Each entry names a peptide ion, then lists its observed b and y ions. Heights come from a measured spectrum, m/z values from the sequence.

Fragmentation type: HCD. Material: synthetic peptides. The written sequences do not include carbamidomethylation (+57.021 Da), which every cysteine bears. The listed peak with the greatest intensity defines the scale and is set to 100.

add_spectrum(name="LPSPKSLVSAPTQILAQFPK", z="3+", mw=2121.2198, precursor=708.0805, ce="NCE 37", peaks=[
    (244.166, 100, "y2"),
    (703.414, 94, "y6"),
    (590.330, 68, "y5"),
    (980.578, 62, "b10"),
    (391.234, 51, "y3"),
    (816.498, 51, "y7"),
    (1045.604, 30, "y9"),
    (944.556, 27, "y8"),
    (1142.657, 25, "y10"),
    (147.113, 22, "y1"),
    (211.144, 21, "b2"),
    (822.508, 20, "b8"),
    (519.293, 17, "y4"),
    (571.832, 15, "y10²⁺"),
    (909.540, 13, "b9"),
    (298.176, 12, "b3"),
    (723.440, 11, "b7"),
    (610.356, 7, "b6"),
    (523.324, 4, "b5"),
    (305.682, 4, "b6²⁺")
])

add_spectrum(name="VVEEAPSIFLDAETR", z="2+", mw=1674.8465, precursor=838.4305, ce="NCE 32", peaks=[
    (1148.595, 100, "y10"),
    (851.426, 23, "y7"),
    (199.144, 21, "b2"),
    (1219.632, 16, "y11"),
    (476.246, 16, "y4"),
    (328.187, 10, "b3"),
    (1477.717, 10, "y13"),
    (574.801, 9, "y10²⁺"),
    (1348.674, 9, "y12"),
    (457.229, 9, "b4"),
    (1051.542, 8, "y9"),
    (704.357, 8, "y6"),
    (591.273, 8, "y5"),
    (276.167, 6, "y2"),
    (964.510, 5, "y8"),
    (528.266, 5, "b5"),
    (175.119, 4, "y1"),
    (610.320, 2, "y11²⁺"),
    (405.209, 1, "y3"),
    (625.319, 1, "b6"),
    (1576.785, 1, "y14"),
    (712.351, 1, "b7")
])

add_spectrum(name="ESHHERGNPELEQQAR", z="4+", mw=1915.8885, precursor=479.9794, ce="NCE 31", peaks=[
    (587.255, 100, "b10²⁺"),
    (474.208, 71, "b8²⁺"),
    (502.273, 59, "y4"),
    (643.797, 44, "b11²⁺"),
    (374.215, 37, "y3"),
    (631.316, 33, "y5"),
    (246.156, 18, "y2"),
    (744.400, 17, "y6"),
    (708.319, 16, "b12²⁺"),
    (175.119, 14, "y1"),
    (522.734, 11, "b9²⁺")
])

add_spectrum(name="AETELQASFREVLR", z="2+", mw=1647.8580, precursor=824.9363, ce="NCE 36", peaks=[
    (175.119, 100, "y1"),
    (201.087, 60, "b2"),
    (724.896, 59, "y12²⁺"),
    (609.851, 55, "y10²⁺"),
    (302.135, 33, "b3"),
    (387.271, 26, "y3"),
    (431.177, 26, "b4"),
    (1474.754, 13, "b13"),
    (516.314, 12, "y4"),
    (288.203, 12, "y2"),
    (1262.601, 11, "b11"),
    (1133.559, 9, "b10"),
    (544.261, 9, "b5"),
    (1105.611, 9, "y9"),
    (977.553, 9, "y8"),
    (489.280, 9, "y8²⁺"),
    (1361.670, 8, "b12"),
    (906.516, 8, "y7"),
    (553.309, 8, "y9²⁺"),
    (674.373, 8, "y11²⁺"),
    (789.418, 8, "y13²⁺"),
    (453.761, 5, "y7²⁺"),
    (672.320, 4, "b6"),
    (743.357, 3, "b7"),
    (1218.695, 2, "y10"),
    (819.484, 2, "y6")
])

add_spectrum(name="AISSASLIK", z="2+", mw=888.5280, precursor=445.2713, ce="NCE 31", peaks=[
    (705.414, 100, "y7"),
    (185.128, 18, "b2"),
    (618.382, 10, "y6"),
    (260.197, 8, "y2"),
    (531.350, 5, "y5"),
    (460.313, 5, "y4"),
    (147.113, 4, "y1"),
    (373.281, 3, "y3"),
    (272.160, 2, "b3"),
    (359.193, 2, "b4"),
    (818.498, 1, "y8"),
    (353.211, 1, "y7²⁺")
])

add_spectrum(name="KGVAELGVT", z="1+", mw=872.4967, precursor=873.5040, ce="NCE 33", peaks=[
    (754.446, 100, "b8"),
    (485.272, 92, "b5"),
    (598.356, 88, "b6"),
    (655.377, 63, "b7"),
    (356.229, 57, "b4"),
    (285.192, 35, "b3"),
    (186.124, 6, "b2"),
    (120.066, 5, "y1")
])

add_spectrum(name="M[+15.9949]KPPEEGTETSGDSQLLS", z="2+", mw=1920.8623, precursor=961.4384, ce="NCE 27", peaks=[
    (852.375, 100, "b16²⁺"),
    (795.833, 90, "b15²⁺"),
    (276.138, 81, "b2"),
    (1646.739, 37, "y16"),
    (908.917, 27, "b17²⁺"),
    (688.288, 26, "b13²⁺"),
    (1375.568, 19, "b13"),
    (1590.659, 19, "b15"),
    (731.804, 17, "b14²⁺"),
    (1015.440, 17, "b9"),
    (1116.488, 16, "b10"),
    (1462.600, 16, "b14"),
    (886.398, 16, "b8"),
    (728.328, 13, "b6"),
    (1203.520, 12, "b11"),
    (806.389, 11, "y8"),
    (219.134, 11, "y2"),
    (599.286, 11, "b5"),
    (1703.743, 9, "b16"),
    (785.350, 6, "b7"),
    (1260.541, 5, "b12"),
    (460.277, 4, "y4"),
    (332.218, 4, "y3"),
    (907.437, 4, "y9")
])

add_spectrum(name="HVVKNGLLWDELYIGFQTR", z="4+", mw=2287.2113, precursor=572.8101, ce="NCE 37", peaks=[
    (608.315, 100, "y5"),
    (721.399, 33, "y6"),
    (646.343, 21, "b11²⁺"),
    (237.135, 16, "b2"),
    (581.822, 16, "b10²⁺"),
    (551.294, 15, "y4"),
    (884.462, 12, "y7"),
    (404.225, 10, "y3"),
    (175.119, 8, "y1"),
    (336.203, 6, "b3"),
    (702.885, 5, "b12²⁺"),
    (861.531, 5, "b8"),
    (276.167, 4, "y2"),
    (318.185, 4, "b6²⁺"),
    (748.446, 3, "b7"),
    (524.309, 3, "b9²⁺"),
    (431.269, 2, "b8²⁺"),
    (1291.679, 2, "b11"),
    (635.362, 2, "b6"),
    (1047.610, 2, "b9"),
    (1162.637, 1, "b10"),
    (705.374, 1, "b18³⁺"),
    (361.203, 1, "y6²⁺")
])

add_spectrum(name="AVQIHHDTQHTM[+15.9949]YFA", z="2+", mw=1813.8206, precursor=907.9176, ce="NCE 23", peaks=[
    (863.394, 100, "b14²⁺"),
    (789.860, 74, "b13²⁺"),
    (708.328, 36, "b12²⁺"),
    (801.400, 20, "b7"),
    (1167.565, 18, "b10"),
    (785.329, 16, "y6"),
    (299.171, 15, "b3"),
    (686.373, 15, "b6"),
    (1266.521, 13, "y10"),
    (648.270, 12, "y5"),
    (1014.435, 12, "y8"),
    (872.399, 11, "y14²⁺"),
    (1030.506, 11, "b9"),
    (549.314, 11, "b5"),
    (822.865, 11, "y13²⁺"),
    (1268.613, 10, "b11"),
    (1129.462, 10, "y9"),
    (1403.580, 7, "y11"),
    (702.294, 7, "y11²⁺")
])

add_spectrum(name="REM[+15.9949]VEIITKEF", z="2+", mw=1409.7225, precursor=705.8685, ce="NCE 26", peaks=[
    (623.329, 100, "b10²⁺"),
    (887.466, 45, "b7"),
    (988.513, 37, "b8"),
    (774.381, 18, "b6"),
    (524.271, 15, "y4"),
    (423.224, 14, "y3"),
    (1116.608, 11, "b9"),
    (494.760, 7, "b8²⁺"),
    (661.297, 7, "b5"),
    (558.808, 5, "b9²⁺"),
    (295.129, 4, "y2"),
    (637.356, 4, "y5"),
    (444.236, 3, "b7²⁺"),
    (387.694, 2, "b6²⁺"),
    (750.440, 1, "y6"),
    (166.086, 1, "y1"),
    (532.255, 1, "b4"),
    (331.152, 1, "b5²⁺"),
    (879.482, 1, "y7"),
    (286.151, 1, "b2"),
    (433.186, 1, "b3")
])

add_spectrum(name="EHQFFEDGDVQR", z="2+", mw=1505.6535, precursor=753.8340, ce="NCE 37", peaks=[
    (267.109, 100, "b2"),
    (574.294, 80, "y5"),
    (1112.501, 58, "y9"),
    (402.246, 57, "y3"),
    (965.432, 47, "y8"),
    (395.167, 41, "b3"),
    (175.119, 32, "y1"),
    (689.313, 28, "y11²⁺"),
    (689.321, 28, "y6"),
    (1240.559, 27, "y10"),
    (818.347, 26, "b6"),
    (818.364, 26, "y7"),
    (303.178, 6, "y2"),
    (542.236, 5, "b4"),
    (517.273, 3, "y4"),
    (483.220, 2, "y8²⁺")
])